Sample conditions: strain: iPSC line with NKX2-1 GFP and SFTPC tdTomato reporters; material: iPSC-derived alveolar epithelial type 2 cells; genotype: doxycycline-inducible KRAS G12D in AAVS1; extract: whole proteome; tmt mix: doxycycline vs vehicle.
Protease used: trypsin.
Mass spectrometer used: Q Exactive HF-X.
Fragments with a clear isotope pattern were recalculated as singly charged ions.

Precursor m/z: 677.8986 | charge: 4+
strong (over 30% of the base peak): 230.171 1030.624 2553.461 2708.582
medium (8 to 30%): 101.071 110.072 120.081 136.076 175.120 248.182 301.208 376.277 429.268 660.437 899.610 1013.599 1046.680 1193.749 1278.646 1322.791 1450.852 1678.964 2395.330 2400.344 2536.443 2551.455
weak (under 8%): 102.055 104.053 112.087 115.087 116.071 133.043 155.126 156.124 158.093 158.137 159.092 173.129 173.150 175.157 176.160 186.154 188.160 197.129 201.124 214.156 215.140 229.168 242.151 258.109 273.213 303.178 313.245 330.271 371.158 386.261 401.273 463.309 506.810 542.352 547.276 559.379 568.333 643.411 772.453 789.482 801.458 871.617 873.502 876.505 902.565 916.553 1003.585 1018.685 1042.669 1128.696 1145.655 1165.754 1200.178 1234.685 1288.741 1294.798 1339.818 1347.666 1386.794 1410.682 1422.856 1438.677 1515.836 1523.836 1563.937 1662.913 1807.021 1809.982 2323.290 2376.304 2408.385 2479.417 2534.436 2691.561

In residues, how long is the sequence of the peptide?
The peptide has 16 residues.

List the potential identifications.
(tmt)-AQLK(tmt)FFEQLDQIEK(tmt)QR [high, 99%]

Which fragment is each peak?
Imm-Q = 101.071, Imm-E = 102.055, Imm-R-NH3 = 112.087, Imm-F = 120.081, y1-NH3 = 158.093, y1 = 175.120, tag ion = 230.171, a1 = 273.213, b1 = 301.208, y2 = 303.178, a2 = 401.273, b2 = 429.268, y6-H2O++ = 506.810, b3 = 542.352, y3-NH3 = 643.411, y3 = 660.437, y4-NH3 = 772.453, y4 = 789.482, a4 = 871.617, b4 = 899.610, y5 = 902.565, y6-NH3 = 1013.599, a5 = 1018.685, y6 = 1030.624, b5 = 1046.680, y7 = 1145.655, a6 = 1165.754, b6 = 1193.749, a7 = 1294.798, b7 = 1322.791, y9 = 1386.794, a8 = 1422.856, b8 = 1450.852, y10 = 1515.836, b9 = 1563.937, y11 = 1662.913, b10 = 1678.964, b11 = 1807.021, y12 = 1809.982, y15 = 2408.385, p = 2708.582

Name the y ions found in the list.
y1, y2, y3, y4, y5, y6, y7, y9, y10, y11, y12 and y15.

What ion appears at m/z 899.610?
m/z 899.610 is labelled b4, which refers to the first 4 residues (AQLK), charge 1+.